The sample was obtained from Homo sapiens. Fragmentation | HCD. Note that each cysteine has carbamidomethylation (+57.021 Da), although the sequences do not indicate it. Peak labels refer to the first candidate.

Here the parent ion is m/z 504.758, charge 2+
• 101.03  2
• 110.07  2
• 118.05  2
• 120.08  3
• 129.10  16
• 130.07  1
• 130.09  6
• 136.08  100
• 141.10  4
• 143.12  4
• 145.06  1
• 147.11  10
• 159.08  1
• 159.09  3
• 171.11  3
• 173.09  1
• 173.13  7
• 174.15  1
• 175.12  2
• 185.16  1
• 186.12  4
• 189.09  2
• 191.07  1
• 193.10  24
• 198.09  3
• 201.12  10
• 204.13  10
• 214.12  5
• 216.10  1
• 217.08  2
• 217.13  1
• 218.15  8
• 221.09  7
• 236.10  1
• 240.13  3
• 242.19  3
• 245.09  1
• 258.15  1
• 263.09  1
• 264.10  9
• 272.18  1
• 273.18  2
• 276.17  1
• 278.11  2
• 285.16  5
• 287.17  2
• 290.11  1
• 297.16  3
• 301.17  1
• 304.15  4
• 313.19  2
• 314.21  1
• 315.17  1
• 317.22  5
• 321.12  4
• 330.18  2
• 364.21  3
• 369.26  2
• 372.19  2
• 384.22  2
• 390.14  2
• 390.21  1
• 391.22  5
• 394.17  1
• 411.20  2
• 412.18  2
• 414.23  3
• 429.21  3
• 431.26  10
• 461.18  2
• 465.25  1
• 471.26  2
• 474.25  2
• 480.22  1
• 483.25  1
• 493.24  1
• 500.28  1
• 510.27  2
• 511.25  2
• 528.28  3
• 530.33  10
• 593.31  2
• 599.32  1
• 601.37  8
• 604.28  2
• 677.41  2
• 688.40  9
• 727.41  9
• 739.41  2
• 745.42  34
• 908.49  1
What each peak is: {"147.11": "y1 +K", "218.15": "y2 +A", "317.22": "y3 +V", "431.26": "y4 +N", "530.33": "y5 +V", "601.37": "y6 +A", "688.40": "y7 +S", "745.42": "y8 +G", "908.49": "y9 +Y", "101.03": "b1 +[+43.0058]-G", "264.10": "b2 +Y", "321.12": "b3 +G", "129.10": "y1-H2O", "130.09": "y1-NH3", "201.12": "y2-NH3", "414.23": "y4-NH3", "727.41": "y8-H2O", "364.21": "y8-H2O++", "390.14": "b4-H2O", "461.18": "b5-H2O", "236.10": "a2", "143.12": "internal-AV-CO", "145.06": "internal-GS", "159.08": "internal-SA", "171.11": "internal-AV", "186.12": "internal-VN-CO", "193.10": "internal-YG-CO", "198.09": "internal-GSA-H2O", "214.12": "internal-VN", "216.10": "internal-GSA", "221.09": "internal-YG", "240.13": "internal-SAV-H2O", "258.15": "internal-SAV", "285.16": "internal-AVN", "313.19": "internal-VNV", "315.17": "internal-GSAV", "372.19": "internal-SAVN", "384.22": "internal-AVNV", "136.08": "imm. Y"}
Match: [+43.0058]-GYGSAVNVAK (99%)
Mods: carbamylation on the N-terminus
Theoretical neutral mass: 1007.5036 Da
Share of listed intensity explained: 74%
Bonds covered: 9 of 9
Stretches of unproven order: none